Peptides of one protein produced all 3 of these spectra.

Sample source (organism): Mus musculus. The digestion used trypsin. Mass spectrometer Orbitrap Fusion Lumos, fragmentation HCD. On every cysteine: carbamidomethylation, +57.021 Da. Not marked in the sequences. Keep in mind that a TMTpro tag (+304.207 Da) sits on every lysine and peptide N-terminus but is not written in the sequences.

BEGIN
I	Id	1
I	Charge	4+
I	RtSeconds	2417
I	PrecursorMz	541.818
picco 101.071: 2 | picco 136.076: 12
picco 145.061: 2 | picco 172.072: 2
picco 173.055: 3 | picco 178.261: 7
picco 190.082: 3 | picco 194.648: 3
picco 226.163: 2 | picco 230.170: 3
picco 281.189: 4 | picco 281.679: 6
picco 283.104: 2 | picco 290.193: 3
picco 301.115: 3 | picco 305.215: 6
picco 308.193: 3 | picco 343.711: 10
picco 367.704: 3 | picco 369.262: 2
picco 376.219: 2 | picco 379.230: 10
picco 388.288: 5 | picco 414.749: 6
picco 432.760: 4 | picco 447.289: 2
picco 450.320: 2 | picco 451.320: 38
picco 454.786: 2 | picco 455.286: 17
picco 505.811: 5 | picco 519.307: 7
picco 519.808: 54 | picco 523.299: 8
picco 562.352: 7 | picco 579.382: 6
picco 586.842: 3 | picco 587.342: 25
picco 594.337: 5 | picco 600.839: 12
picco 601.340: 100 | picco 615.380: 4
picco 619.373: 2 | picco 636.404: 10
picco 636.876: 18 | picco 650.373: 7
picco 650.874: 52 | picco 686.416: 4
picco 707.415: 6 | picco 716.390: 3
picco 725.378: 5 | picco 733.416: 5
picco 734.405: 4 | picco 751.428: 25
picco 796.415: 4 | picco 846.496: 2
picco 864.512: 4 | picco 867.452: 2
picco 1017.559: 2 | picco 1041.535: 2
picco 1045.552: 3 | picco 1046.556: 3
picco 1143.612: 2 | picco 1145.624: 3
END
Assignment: KGDEYVIN(deam)GQK, probability 99%
What each peak is:
imm(Q) 101.07
imm(Y) 136.08
int. GD-28 145.06
int. GD 173.06
y1^2 226.16
y2-17^2 281.68
y2^2 290.19
int. N(deam)GQ 301.12
tag ion 305.22
y4-17^2 367.70
b1^2 369.26
y4^2 376.22
y5^2 432.76
y1 451.32
b3^2 455.29
b4^2 519.81
y2-17 562.35
y2 579.38
b5^2 601.34
y3-17 619.37
y3 636.40
b6^2 650.87
b7^2 707.42
y4-18 733.42
y4-17 734.41
y4 751.43
y5 864.51

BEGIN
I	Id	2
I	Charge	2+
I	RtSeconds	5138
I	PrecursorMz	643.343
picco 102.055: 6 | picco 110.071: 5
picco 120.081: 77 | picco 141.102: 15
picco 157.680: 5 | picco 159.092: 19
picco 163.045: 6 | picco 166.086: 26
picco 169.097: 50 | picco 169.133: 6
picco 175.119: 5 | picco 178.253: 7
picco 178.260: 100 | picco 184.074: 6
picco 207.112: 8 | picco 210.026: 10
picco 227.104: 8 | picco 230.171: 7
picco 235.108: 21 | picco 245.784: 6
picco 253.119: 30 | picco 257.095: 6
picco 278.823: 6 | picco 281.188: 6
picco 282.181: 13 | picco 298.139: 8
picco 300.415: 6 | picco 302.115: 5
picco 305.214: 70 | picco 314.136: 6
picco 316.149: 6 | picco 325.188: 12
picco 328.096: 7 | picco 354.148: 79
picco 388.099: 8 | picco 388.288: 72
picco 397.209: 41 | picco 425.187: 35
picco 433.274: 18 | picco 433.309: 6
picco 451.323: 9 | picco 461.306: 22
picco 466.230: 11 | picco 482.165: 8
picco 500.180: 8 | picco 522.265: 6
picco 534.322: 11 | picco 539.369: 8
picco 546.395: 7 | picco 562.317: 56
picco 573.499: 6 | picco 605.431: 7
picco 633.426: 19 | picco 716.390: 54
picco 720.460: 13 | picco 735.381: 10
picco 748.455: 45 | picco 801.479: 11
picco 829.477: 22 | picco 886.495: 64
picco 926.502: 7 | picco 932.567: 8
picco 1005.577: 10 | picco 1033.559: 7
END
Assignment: QEPGLGFSF, probability 99%
What each peak is:
imm(E) 102.06
imm(F) 120.08
y1 166.09
y2-18 235.11
y2 253.12
tag ion 305.21
int. PGLG 325.19
int. EPGL 397.21
b1 433.27
a2 534.32
b2 562.32
b4 716.39
a5 801.48
b5 829.48
b6 886.50
b7 1033.56

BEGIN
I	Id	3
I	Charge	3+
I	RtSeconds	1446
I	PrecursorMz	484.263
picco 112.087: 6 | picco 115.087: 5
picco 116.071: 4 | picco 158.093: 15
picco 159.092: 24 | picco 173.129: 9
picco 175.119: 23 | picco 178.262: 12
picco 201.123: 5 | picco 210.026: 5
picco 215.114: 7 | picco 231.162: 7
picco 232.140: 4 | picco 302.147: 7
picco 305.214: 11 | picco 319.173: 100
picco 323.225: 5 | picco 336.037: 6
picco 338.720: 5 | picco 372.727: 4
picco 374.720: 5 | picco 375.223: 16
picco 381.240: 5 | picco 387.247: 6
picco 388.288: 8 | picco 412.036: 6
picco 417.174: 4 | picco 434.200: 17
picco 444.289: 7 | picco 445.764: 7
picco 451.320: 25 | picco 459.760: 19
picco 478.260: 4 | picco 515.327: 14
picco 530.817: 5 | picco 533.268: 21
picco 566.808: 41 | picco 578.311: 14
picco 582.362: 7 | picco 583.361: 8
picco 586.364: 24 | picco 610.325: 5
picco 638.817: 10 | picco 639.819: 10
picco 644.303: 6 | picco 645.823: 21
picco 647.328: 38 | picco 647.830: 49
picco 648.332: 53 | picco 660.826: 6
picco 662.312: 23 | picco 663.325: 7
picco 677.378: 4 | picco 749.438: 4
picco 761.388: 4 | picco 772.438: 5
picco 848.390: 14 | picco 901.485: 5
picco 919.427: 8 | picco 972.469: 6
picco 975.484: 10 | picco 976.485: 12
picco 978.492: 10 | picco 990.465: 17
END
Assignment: RAAWEVDSGR, probability 99%
What each peak is:
imm(R-17) 112.09
y1-17 158.09
imm(W) 159.09
y1 175.12
y2-17 215.11
b1^2 231.16
y2 232.14
y3-17 302.15
tag ion 305.21
y3 319.17
y4-17 417.17
y4 434.20
b5^2 459.76
parent-18^3 478.26
b2-17 515.33
y5 533.27
b7^2 566.81
b3-17 586.36
b8^2 610.33
y6-18 644.30
y6 662.31
b4-17 772.44
y7 848.39
b5-17 901.49
y8 919.43
y9 990.47

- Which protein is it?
  Medium-chain specific acyl-CoA dehydrogenase, mitochondrial (Acadm, P45952).

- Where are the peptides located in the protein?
  QEPGLGFSF (31-39), KGDEYVINGQK (179-189), RAAWEVDSGR (339-348).

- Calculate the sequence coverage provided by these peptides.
  Residues covered: 30; residues in the protein: 421; coverage: 7%.